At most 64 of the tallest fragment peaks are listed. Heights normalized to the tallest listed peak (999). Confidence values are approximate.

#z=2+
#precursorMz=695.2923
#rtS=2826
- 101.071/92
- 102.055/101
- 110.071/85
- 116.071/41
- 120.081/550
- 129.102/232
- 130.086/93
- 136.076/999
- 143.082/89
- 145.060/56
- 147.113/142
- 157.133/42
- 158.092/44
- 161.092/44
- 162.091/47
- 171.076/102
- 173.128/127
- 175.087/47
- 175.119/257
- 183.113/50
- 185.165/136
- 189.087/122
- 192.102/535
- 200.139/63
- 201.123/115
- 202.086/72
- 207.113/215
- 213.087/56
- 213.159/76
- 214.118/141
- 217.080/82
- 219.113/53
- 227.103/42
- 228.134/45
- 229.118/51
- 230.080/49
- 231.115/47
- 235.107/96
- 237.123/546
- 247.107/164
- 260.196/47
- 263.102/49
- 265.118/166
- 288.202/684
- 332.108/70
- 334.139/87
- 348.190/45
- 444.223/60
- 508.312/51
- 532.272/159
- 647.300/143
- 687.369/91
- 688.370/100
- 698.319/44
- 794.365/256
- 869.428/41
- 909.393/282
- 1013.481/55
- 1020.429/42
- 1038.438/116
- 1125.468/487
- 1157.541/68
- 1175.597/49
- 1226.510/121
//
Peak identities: 102.055 imm(E) | 120.081 imm(F) | 136.076 imm(Y) | 158.092 y1-NH3 | 161.092 TS-CO internal | 171.076 TS-H2O internal | 175.119 y1 | 189.087 TS internal | 201.123 DL-CO internal | 217.080 SE internal | 229.118 DL internal | 235.107 DF-CO internal | 237.123 a2 | 247.107 b2-H2O | 263.102 DF internal | 265.118 b2 | 288.202 y2 | 332.108 SED internal | 334.139 b3-H2O | 532.272 y4 | 647.300 y5 | 794.365 y6 | 909.393 y7 | 1020.429 y8-H2O | 1038.438 y8 | 1125.468 y9 | 1226.510 y10
Sequence: YTSEDFDEDLR
Match probability: 99%
Mods: none | Formula: C59H84N14O25 | Calculated mass: 1388.5732 Da | Precursor mass error: -2.3 ppm | Bond coverage: 9 of 10 | Neutral mass: 1388.570 Da

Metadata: Sample from Drosophila melanogaster. Protease for the digest: trypsin. Acquisition: HCD on Q Exactive.